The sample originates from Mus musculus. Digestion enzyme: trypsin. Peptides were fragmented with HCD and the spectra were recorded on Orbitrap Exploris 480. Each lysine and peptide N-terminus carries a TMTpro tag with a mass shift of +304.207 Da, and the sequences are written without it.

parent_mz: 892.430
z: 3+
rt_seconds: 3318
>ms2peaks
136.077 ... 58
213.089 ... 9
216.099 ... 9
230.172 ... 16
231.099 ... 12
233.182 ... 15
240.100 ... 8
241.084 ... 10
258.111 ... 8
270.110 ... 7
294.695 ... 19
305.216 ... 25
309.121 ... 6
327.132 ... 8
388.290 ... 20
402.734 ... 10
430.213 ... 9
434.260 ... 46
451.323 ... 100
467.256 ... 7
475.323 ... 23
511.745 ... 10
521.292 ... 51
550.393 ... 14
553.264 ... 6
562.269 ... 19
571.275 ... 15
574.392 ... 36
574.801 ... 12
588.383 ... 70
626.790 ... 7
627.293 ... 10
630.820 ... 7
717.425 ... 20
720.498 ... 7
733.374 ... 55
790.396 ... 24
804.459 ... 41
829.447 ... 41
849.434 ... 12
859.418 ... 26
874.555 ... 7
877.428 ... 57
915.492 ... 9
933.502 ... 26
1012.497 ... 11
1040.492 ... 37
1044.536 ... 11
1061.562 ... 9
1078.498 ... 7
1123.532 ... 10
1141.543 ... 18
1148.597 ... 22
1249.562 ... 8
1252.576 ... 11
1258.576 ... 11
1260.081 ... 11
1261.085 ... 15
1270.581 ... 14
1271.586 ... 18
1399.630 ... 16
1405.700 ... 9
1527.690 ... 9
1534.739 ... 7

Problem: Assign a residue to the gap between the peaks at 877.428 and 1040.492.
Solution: Peak-to-peak difference 163.064; matches tyrosine (Y), residue mass 163.063.

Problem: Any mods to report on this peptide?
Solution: No reportable modification.

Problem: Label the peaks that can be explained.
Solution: 451.323 is y1, 588.383 is y2, 294.695 is y2^2, 717.425 is y3, 804.459 is y4, 402.734 is y4^2, 933.502 is y5, 467.256 is y5^2, 1061.562 is y6, 1148.597 is y7, 574.801 is y7^2, 1405.700 is y9, 1534.739 is y10, 434.260 is b1, 521.292 is b2, 733.374 is b4, 790.396 is b5, 877.428 is b6, 1040.492 is b7, 1141.543 is b8, 1270.581 is b9, 1399.630 is b10, 1527.690 is b11, 915.492 is y5-H2O, 1044.536 is y6-NH3, 859.418 is b6-H2O, 1123.532 is b8-H2O, 1252.576 is b9-H2O, 849.434 is a6, 1012.497 is a7, 213.089 is internal PD, 216.099 is internal QS, 231.099 is internal TE, 240.100 is internal EQ-H2O, 258.111 is internal EQ, 270.110 is internal PDG, 136.077 is imm(Y), 305.216 is tag ion, 1271.586 is b9 isotope

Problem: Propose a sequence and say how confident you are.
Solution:
1) ESPDGSYTEEQSQESEHK 0.99